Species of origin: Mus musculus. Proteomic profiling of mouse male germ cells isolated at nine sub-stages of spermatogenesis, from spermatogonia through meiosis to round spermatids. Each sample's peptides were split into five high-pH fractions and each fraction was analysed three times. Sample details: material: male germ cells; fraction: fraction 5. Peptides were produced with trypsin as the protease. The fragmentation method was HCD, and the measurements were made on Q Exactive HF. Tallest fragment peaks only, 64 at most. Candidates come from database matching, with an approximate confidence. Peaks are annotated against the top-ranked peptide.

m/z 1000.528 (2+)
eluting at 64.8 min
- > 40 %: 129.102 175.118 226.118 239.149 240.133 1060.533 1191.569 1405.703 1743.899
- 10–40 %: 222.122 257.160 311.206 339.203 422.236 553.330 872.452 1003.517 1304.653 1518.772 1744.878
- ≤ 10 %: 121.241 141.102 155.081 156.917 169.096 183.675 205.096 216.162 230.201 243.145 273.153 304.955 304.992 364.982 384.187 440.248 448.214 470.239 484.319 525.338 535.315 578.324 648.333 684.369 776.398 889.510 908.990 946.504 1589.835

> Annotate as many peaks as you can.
{"y1 +R": 175.118, "y4 +SAD": 448.214, "y6 +SL": 648.333, "y7 +Q": 776.398, "y9 +GI": 946.504, "y10 +G": 1003.517, "y11 +G": 1060.533, "y12 +M": 1191.569, "y13 +L": 1304.653, "y14 +T": 1405.703, "y15 +I": 1518.772, "y16 +A": 1589.835, "y18 +PG": 1743.899, "y18++": 872.452, "b2 +KQ": 257.160, "b2-H2O": 239.149, "b2-NH3": 240.133, "b6-NH3": 578.324, "PG internal": 155.081, "QP internal": 226.118, "PGAI internal": 339.203, "PGAIT internal": 440.248, "PGAITL internal": 553.330}

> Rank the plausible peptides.
KQPGAITLMGGGIQSLSADR
Confidence in the match: near certain, 99%

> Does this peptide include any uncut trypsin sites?
1 (after K1).

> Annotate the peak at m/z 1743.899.
The ion at m/z 1743.899 is y18, corresponding to the last 18 residues (PGAITLMGGGIQSLSADR), charge 1+.

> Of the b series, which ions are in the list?
b2.

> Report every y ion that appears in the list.
y1, y4, y6, y7, y9, y10, y11, y12, y13, y14, y15, y16 and y18.